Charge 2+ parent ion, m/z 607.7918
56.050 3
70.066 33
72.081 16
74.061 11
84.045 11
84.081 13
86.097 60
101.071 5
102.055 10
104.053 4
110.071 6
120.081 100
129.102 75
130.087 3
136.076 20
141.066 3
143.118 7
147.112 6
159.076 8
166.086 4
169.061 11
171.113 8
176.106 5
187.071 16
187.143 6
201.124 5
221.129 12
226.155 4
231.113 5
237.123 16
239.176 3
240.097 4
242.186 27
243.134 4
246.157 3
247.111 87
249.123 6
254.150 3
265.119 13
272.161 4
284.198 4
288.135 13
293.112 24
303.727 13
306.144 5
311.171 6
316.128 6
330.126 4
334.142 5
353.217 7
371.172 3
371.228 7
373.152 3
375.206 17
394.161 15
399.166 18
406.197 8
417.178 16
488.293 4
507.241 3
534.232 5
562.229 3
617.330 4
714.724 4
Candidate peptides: {"EGFTYELKPM": "almost certain"}
Error: +0.1 ppm | Cleavages seen: 6 of 9 | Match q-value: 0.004 | Protein match: Glutamine-binding protein/glutamine transport system permease (FTRO_0060550, A0A3F3HFX7) | Measured neutral mass: 1213.569 Da | Cleavage: one end was not made by the enzyme | Order taken from the database: E1-G2, T4-Y5, P9-M10
Fragment annotation: 247.111 y2; 375.206 y3; 488.293 y4; 617.330 y5; 187.071 b2; 334.142 b3; 169.061 b2-H2O; 316.128 b3-H2O; 417.178 b4-H2O; 102.055 a1; 159.076 a2; 306.144 a3; 221.129 int FT-CO; 226.155 int KP; 231.113 int FT-H2O; 237.123 int TY-CO; 242.186 int LK; 243.134 int EL; 249.123 int FT; 265.119 int TY; 293.112 int YE; 353.217 int ELK-H2O; 371.228 int ELK; 394.161 int TYE; 406.197 int YEL; 507.241 int TYEL; 70.066 imm P; 74.061 imm T; 84.045 imm E-H2O; 84.081 imm K-NH3; 86.097 imm L/I; 104.053 imm M; 120.081 imm F; 136.076 imm Y

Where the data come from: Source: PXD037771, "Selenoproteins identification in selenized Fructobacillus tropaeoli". The sample under study is from Fructobacillus tropaeoli. Proteolysis was carried out with trypsin. Acquisition details: instrument Q Exactive HF, fragmentation HCD.